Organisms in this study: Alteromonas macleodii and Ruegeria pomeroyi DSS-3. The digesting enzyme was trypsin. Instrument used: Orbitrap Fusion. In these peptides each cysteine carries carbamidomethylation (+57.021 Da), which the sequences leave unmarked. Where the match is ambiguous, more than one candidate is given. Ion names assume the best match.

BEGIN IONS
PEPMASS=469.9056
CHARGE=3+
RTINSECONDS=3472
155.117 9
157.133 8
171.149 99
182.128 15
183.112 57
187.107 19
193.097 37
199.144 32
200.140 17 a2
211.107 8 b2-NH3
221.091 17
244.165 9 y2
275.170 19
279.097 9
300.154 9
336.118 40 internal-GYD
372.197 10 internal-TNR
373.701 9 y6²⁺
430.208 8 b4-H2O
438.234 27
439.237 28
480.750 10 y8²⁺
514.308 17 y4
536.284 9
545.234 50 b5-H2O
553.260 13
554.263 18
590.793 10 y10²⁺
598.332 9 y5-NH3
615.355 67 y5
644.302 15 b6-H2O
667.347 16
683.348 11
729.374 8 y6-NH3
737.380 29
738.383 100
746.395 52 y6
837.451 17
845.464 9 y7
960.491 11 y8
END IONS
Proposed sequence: QVGYDVMTNRPK (prob. 0.99)
Modified residues: none; Calculated mass: 1406.6976 Da; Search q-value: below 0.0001; Source protein: Xanthine dehydrogenase family protein, large subunit (SPOA0414, Q5LKG7); Position in protein: 355-366; Observed mass: 1406.695 Da; Residues the ladder does not order: Q1-V2, G3-Y4, N9-R10, P11-K12